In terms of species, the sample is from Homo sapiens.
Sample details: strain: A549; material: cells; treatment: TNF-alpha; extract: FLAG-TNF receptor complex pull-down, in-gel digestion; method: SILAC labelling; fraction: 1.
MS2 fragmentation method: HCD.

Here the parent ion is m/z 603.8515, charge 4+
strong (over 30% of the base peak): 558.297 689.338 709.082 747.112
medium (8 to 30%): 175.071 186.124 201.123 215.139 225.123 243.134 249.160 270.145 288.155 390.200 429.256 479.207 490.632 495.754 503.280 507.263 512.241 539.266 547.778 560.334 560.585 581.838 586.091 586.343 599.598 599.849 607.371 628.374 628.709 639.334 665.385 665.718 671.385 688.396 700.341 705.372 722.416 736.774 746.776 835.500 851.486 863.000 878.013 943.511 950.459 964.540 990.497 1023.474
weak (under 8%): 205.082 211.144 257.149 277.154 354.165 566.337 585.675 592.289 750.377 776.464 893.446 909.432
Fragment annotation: 175.071 -> b2 | 205.082 -> y2 | 270.145 -> b3-H2O | 288.155 -> b3 | 390.200 -> y4 | 490.632 -> y16^3 | 503.280 -> y5 | 560.334 -> y23^4 | 560.585 -> y23^4+i | 585.675 -> y19^3 | 599.598 -> p-NH3^4 | 599.849 -> p-NH3^4+i | 607.371 -> y13^2 | 628.374 -> y20^3 | 671.385 -> y21^3 | 688.396 -> y7 | 709.082 -> y22^3 | 736.774 -> b23^3 | 746.776 -> y23^3 | 747.112 -> y23^3+i | 863.000 -> b18^2 | 878.013 -> y19^2 | 943.511 -> b9
Likeliest peptide: SSLLEKGLDGAKKAVGGLGKLGKDA (confidence 90%)
Modifications: none | Monoisotopic mass: 2411.3748 Da | Precursor error: +0.9 ppm | Bond coverage: 11 of 24 | From protein: Dermcidin (DCD, P81605) | Residues: 63-87 | Protein's organism: Homo sapiens | Observed mass: 2411.377 Da | Order taken from the database: G7-D9, G10-K12, K13-L18, G19-K20, G22-K23, D24-A25